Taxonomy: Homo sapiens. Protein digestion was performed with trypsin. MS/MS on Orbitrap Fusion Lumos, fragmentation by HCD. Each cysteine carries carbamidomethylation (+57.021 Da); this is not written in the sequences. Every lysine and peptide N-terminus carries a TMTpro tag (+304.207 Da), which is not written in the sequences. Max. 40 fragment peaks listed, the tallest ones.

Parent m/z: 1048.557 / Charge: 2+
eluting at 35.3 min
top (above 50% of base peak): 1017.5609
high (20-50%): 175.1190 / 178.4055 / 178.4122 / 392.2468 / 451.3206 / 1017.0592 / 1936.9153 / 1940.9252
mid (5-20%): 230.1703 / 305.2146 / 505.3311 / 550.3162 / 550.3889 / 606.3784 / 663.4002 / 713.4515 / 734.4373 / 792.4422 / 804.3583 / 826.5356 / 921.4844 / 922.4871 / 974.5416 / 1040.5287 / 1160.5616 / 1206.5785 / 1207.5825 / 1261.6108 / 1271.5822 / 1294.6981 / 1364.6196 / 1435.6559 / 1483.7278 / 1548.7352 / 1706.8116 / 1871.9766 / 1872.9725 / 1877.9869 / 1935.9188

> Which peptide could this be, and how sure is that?
1) SITGEEM(ox)SDIYVK | confident

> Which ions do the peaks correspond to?
305.2146 -> intact tag; 392.2468 -> b1; 451.3206 -> y1; 505.3311 -> b2; 550.3889 -> y2; 606.3784 -> b3; 663.4002 -> b4; 713.4515 -> y3; 792.4422 -> b5; 826.5356 -> y4; 921.4844 -> b6; 922.4871 -> b6 isotope; 1206.5785 -> b9-CH4SO; 1207.5825 -> b9-CH4SO isotope

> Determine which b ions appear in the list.
b1, b2, b3, b4, b5 and b6.

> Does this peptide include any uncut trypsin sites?
None were missed.